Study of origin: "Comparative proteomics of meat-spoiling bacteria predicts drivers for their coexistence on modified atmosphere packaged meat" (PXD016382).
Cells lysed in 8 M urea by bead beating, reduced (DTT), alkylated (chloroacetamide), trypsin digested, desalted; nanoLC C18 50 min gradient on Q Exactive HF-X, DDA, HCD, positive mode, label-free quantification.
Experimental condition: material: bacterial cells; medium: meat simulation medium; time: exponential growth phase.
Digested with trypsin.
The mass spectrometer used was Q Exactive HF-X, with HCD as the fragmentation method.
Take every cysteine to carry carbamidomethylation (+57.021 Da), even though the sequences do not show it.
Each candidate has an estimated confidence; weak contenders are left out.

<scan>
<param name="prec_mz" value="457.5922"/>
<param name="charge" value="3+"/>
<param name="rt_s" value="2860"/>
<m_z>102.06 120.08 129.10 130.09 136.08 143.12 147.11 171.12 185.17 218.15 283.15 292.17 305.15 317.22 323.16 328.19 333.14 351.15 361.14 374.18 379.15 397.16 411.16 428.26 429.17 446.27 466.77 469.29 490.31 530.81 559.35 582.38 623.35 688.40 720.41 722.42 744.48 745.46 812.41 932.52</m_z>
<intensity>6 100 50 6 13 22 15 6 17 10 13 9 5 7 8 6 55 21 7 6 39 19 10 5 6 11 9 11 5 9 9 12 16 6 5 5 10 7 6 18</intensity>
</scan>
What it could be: {"FYKPFEIEVAK": 0.99}
Modified residues: none; Chemical formula: C68H99N13O17; Theoretical neutral mass: 1369.7282 Da; Precursor error: +19.4 ppm; Intensity explained: 50%; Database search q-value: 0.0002; Order not shown by the fragments: F1-Y2, P4-F5
Ion assignments: 102.06 -> Imm-E | 120.08 -> Imm-F | 129.10 -> y1-H2O | 130.09 -> y1-NH3 | 136.08 -> Imm-Y | 147.11 -> y1 | 218.15 -> y2 | 283.15 -> a2 | 317.22 -> y3 | 374.18 -> internal PFE | 428.26 -> y4-H2O | 446.27 -> y4 | 466.77 -> y8²⁺ | 530.81 -> y9²⁺ | 559.35 -> y5 | 688.40 -> y6 | 812.41 -> b6 | 932.52 -> y8